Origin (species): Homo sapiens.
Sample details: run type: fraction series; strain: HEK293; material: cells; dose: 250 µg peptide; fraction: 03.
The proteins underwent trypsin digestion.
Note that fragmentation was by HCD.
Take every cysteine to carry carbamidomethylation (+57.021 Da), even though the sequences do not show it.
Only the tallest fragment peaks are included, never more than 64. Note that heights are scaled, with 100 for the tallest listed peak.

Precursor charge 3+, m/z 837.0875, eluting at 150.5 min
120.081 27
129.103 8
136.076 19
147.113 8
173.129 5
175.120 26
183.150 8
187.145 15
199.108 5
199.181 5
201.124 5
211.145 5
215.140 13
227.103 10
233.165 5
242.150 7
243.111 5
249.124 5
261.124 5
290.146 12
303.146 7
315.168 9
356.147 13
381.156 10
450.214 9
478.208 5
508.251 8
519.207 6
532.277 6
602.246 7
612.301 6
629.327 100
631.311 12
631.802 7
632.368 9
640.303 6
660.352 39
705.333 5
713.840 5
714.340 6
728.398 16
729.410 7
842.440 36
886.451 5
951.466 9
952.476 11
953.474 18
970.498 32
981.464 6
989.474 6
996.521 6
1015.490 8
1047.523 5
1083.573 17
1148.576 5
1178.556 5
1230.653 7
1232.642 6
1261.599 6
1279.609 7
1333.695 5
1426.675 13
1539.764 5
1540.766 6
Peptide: [Acetyl]-PYFPIPEEYTFIQNVPLEDR
Confidence: 90%
Close rivals: none
PTMs: acetylation on the N-terminus
Chemical formula: C119H169N25O35
Theoretical neutral mass: 2508.2213 Da
Precursor error: +7.7 ppm
Bonds covered: 13 of 19
Taxon: Homo sapiens
Observed mass: 2508.241 Da
Order not fixed by the main ion series: P1-I5, P6-E7, L17-E18
Ions assigned: 120.08 imm F | 136.08 imm Y | 175.12 y1+ | 183.15 internal-PI-CO | 199.11 internal-PE-CO | 211.15 internal-PI | 227.10 internal-PE | 242.15 internal-IQ | 243.11 internal-QN | 249.12 internal-TF | 290.15 y2+ | 315.17 y5++ | 356.15 internal-PEE | 532.28 y4+ | 612.30 y5-NH3+ | 629.33 y5+ | 660.35 b5+ | 728.40 y6+ | 842.44 y7+ | 886.45 b7+ | 952.48 y8-H2O+ | 953.47 y8-NH3+ | 970.50 y8+ | 1015.49 b8+ | 1083.57 y9+ | 1178.56 b9+ | 1230.65 y10+ | 1261.60 b10-H2O+ | 1279.61 b10+ | 1426.68 b11+ | 1539.76 b12+ | 1540.77 b12+ 13C